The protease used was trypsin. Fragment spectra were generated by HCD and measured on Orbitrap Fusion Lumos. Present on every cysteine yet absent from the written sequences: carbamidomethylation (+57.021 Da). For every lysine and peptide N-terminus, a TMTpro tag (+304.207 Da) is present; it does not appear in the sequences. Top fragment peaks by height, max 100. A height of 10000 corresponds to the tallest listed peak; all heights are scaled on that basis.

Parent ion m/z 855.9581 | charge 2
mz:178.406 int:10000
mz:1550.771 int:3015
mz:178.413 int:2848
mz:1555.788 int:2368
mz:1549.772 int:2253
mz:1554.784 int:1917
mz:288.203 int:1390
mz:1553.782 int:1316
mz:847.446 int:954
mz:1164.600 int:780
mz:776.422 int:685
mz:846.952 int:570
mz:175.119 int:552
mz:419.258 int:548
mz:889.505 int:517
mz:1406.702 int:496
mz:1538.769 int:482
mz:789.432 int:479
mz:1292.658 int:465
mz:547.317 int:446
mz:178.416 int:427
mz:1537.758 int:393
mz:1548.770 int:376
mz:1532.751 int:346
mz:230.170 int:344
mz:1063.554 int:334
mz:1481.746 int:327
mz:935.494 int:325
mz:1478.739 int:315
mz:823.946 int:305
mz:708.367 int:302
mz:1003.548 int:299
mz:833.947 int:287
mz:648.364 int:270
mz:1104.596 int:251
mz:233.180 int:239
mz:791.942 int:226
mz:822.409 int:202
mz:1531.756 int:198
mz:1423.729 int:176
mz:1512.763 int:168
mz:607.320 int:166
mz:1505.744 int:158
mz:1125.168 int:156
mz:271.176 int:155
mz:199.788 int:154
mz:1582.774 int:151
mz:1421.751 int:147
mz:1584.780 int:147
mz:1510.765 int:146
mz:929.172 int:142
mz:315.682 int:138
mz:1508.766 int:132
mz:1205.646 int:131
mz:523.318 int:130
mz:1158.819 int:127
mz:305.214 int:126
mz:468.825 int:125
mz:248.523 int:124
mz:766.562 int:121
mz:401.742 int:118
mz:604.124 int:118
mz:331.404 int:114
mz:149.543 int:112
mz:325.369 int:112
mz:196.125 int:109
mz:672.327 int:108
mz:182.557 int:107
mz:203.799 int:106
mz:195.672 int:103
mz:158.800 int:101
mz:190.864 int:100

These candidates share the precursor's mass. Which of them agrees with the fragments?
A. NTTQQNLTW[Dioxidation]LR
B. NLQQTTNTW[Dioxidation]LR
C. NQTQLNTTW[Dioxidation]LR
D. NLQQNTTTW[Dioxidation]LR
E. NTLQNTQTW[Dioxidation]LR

C fits best.

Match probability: 0.90
Assignments: 175.119: y(1); 271.176: y(2)-NH3; 288.203: y(2); 305.214: tag ion; 419.258: b(1); 547.317: b(2); 607.320: y(4); 648.364: b(3); 708.367: y(5); 776.422: b(4); 822.409: y(6); 846.952: precursor-H2O++; 847.446: precursor-NH3++; 889.505: b(5); 935.494: y(7); 1003.548: b(6); 1063.554: y(8); 1104.596: b(7); 1164.600: y(9); 1205.646: b(8); 1292.658: y(10)